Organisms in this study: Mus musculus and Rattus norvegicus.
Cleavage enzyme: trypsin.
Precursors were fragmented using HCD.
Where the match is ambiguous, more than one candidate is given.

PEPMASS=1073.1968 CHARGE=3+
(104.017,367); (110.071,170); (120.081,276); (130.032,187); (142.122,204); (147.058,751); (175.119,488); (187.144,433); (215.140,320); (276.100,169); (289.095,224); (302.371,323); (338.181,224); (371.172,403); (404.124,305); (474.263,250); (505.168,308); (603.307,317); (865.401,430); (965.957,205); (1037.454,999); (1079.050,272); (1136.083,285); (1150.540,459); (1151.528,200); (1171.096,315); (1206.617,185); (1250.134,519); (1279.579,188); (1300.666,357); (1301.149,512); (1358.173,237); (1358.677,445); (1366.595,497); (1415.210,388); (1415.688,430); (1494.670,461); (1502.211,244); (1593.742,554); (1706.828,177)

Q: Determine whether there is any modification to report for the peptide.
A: Yes, the peptide is modified: propionamide on C3.

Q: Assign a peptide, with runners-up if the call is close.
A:
- LTC[+71.0371]NDTSAALLISHIVQSEIGDFDEALDR (probable, 90%)

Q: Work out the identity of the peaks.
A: 110.071 imm(H), 120.081 imm(F), 175.119 y1+, 187.144 a2+, 215.140 b2+, 276.100 int TC[+71.0371], 289.095 int C[+71.0371]N, 338.181 int ISH, 371.172 b3-H2O+, 404.124 int C[+71.0371]ND, 474.263 y4+, 505.168 int TC[+71.0371]ND, 603.307 y5+, 865.401 y7+, 965.957 y17++, 1037.454 y9+, 1079.050 y19++, 1150.540 y10+, 1151.528 y10+ isotope, 1171.096 y21++, 1206.617 y22++, 1250.134 y23++, 1279.579 y11+, 1300.666 y24++, 1301.149 y24++ isotope, 1358.173 y25++, 1358.677 y25++ isotope, 1366.595 y12+, 1415.210 y26++, 1415.688 y26++ isotope, 1494.670 y13+, 1502.211 y27++, 1593.742 y14+, 1706.828 y15+

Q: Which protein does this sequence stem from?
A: FERM, ARHGEF and pleckstrin domain-containing protein 1 (Farp1, F8VPU2, Mus musculus), residues 149 to 177; the same sequence is also encoded elsewhere (other genes: 1).

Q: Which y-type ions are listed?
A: y1, y4, y5, y7, y9, y10, y11, y12, y13, y14, y15, y17, y19, y21, y22, y23, y24, y25, y26 and y27.